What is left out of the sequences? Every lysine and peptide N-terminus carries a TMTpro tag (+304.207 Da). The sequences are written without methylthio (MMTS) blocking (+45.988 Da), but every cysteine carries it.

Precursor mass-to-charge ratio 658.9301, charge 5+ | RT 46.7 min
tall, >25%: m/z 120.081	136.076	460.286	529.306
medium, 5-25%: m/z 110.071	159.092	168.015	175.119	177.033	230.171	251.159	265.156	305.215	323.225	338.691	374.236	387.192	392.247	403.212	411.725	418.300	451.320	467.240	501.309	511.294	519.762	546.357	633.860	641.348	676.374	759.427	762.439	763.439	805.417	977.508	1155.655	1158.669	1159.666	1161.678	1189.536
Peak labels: 175.119 [y1 +R] | 460.286 [y5^2] | 392.247 [b1 +S] | 529.306 [b2 +H] | 265.156 [b2^2] | 676.374 [b3 +F] | 338.691 [b3^2] | 805.417 [b4 +E] | 403.212 [b4^2] | 467.240 [b5^2 +Q] | 759.427 [y10-18^2] | 511.294 [b2-18] | 501.309 [a2] | 110.071 [immonium H] | 120.081 [immonium F] | 159.092 [immonium W] | 305.215 [whole tag]
Proposed peptides:
1) SHFEQWGTLTDCVVM(ox)RDPNTKR | highly likely, 90%
Backbone bonds with an ion: 7 of 21 | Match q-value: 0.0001 | Residues the ladder does not order: W6-D17, P18-K21

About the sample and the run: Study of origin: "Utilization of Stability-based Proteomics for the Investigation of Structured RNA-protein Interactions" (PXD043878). Species: Homo sapiens. Experimental condition: strain: LNCaP; material: nuclear lysate. For digestion, trypsin was used. Recorded with HCD fragmentation (instrument: Orbitrap Exploris 480).